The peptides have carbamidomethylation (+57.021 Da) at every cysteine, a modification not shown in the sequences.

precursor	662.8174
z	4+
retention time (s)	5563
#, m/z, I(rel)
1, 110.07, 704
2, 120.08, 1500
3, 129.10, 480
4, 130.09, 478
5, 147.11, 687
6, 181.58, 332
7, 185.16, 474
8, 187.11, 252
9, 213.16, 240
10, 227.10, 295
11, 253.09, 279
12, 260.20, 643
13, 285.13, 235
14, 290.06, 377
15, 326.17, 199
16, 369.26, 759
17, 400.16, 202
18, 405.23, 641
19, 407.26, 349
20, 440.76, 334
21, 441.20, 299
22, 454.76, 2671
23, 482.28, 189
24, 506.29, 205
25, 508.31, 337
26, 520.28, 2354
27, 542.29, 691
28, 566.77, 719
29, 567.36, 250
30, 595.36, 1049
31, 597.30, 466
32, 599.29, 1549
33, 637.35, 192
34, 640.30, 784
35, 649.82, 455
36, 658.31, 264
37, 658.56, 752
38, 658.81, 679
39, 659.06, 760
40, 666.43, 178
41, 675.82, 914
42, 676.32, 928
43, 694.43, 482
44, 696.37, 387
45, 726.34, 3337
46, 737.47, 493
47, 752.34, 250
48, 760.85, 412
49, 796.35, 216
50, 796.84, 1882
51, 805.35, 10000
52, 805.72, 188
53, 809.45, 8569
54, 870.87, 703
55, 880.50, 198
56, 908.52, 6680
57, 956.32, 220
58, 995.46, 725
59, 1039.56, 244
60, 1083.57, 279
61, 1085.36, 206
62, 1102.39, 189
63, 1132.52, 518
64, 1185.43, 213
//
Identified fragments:
147.11 y1+
260.20 y2+
407.26 y3+
508.31 y4+
637.35 y5+
995.46 y8+
1132.52 y9+
566.77 y9++
640.30 y10++
675.82 y11++
870.87 y14++
213.16 b2+
369.26 b3+
595.36 b5+
694.43 b6+
809.45 b7+
405.23 b7++
908.52 b8+
454.76 b8++
649.82 b11++
129.10 y1-H2O+
130.09 y1-NH3+
599.29 b10-H2O++
676.32 b12-H2O++
185.16 a2+
567.36 a5+
666.43 a6+
658.31 precursor-H2O++++
658.56 precursor-NH3++++
227.10 int(PE)
253.09 int(HD)
285.13 int(FH)
326.17 int(PEV)
400.16 int(FHD)
441.20 int(PEVD)
110.07 H immonium
120.08 F immonium
658.81 precursor-NH3++++ iso1
659.06 precursor-NH3++++ iso2
Sequences that fit:
- LVRPEVDVM(ox)CT(-h2o)AFHDNEETFLK - 90%
Mods: oxidation on M9 and dehydration on T11 | Monoisotopic mass: 2647.2411 Da | Matched intensity: 62% | Bonds covered: 15 of 21 | Protein match: Albumin (ALB, P02768) | Residues: 139-160

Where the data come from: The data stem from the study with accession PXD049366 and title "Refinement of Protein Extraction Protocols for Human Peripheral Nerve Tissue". organism=Homo sapiens. Tissue lysed in 8 M urea and/or RIPA buffer (Bioruptor or Bullet Blender), reduced with DTT, alkylated with IAA, ethanol precipitated, Lys-C/trypsin digested; nanoLC C18 on Orbitrap Eclipse, positive DDA, HCD. Recorded for this sample: material: sural nerve tissue, fresh frozen; extract: RIPA buffer, Bullet Blender. The digest was prepared with trypsin. Spectra were acquired by HCD fragmentation; the instrument was Orbitrap Eclipse.